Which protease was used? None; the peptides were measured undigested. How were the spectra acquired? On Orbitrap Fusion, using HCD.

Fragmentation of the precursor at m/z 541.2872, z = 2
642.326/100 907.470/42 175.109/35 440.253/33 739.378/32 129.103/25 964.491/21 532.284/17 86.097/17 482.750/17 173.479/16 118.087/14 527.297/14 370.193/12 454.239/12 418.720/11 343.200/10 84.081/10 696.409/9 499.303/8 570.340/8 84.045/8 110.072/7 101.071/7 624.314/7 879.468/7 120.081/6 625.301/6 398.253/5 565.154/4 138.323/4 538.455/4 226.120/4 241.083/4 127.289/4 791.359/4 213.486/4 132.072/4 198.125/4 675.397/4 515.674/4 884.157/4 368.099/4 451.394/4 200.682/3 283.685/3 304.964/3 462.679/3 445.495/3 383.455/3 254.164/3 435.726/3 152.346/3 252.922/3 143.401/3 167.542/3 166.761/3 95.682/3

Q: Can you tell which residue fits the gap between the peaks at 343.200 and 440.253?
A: Peak-to-peak difference 97.053; matches proline (P), residue mass 97.053.

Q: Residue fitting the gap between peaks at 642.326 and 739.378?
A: For a gap of 97.052, the match is proline (P), with residue mass 97.053.

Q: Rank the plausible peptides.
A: RLQEDPPAGV
Confidence in the match: high

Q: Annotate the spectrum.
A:
84.05  imm. E-18
86.10  imm. L/I
101.07  imm. Q
118.09  y1
175.11  y2
226.12  PAG internal
343.20  y4
370.19  b6^2+
398.25  b3
418.72  b7^2+
440.25  y5
454.24  b8^2+
482.75  b9^2+
499.30  a4
527.30  b4
532.28  precursor-18^2+
624.31  b5-18
625.30  b5-17
642.33  b5
739.38  b6
907.47  b8
964.49  b9

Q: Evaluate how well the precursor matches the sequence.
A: The calculated m/z is 541.2855, so the error is +3.2 ppm.

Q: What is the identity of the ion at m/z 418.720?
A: m/z 418.720: b7^2+, the first 7 residues (RLQEDPP), charge 2+.

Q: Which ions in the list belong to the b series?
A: b3, b4, b5, b6, b7, b8 and b9.